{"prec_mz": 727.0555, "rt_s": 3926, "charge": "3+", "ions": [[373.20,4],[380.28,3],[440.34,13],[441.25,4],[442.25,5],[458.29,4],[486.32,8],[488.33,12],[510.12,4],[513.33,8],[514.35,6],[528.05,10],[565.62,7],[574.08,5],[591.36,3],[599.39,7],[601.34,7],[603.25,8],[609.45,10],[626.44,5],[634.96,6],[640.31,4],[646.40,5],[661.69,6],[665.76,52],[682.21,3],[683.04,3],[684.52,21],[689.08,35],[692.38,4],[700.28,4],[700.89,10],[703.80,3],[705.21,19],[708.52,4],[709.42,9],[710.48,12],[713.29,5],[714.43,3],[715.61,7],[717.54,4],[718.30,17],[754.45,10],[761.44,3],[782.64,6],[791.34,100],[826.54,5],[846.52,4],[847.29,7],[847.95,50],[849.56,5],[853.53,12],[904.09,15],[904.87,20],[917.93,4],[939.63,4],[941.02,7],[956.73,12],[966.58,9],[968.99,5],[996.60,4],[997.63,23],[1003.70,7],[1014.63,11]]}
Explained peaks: 488.33 [y4] | 609.45 [y11^2] | 665.76 [y12^2] | 791.34 [y14^2] | 847.95 [y15^2] | 904.09 [y16^2] | 689.08 [y19^3] | 373.20 [b4] | 486.32 [b5] | 599.39 [b6] | 849.56 [b8] | 846.52 [b16^2] | 718.30 [b7-18] | 603.25 [y5 or y16^3]
Likeliest peptide: DAGELIHLLAQGSDRDTVLR
Probability: 99%
Modifications: none | Molecular formula: C92H155N29O32 | Calculated monoisotopic mass: 2178.1393 Da | Mass error: +2.5 ppm | Explained intensity: 47% | Backbone bonds with an ion: 7 of 19 | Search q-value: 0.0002 | Neutral mass: 2178.145 Da | Order taken from the database: A2-E4, H7-L8, A10-D16, T17-R20

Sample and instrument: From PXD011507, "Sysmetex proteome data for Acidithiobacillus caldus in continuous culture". Source species: Acidithiobacillus caldus. Experimental condition: strain: DSM 8584; genome: GCF_000175575.2; setting: axenic continuous culture, 38 °C; medium: Mackintosh basal salt medium with 5 mM potassium tetrathionate, pH 2.0. The enzyme used for digestion was trypsin. Which instrument and fragmentation? LTQ Orbitrap Elite and CID. MS2 resolution: low (0.5 m/z tolerance).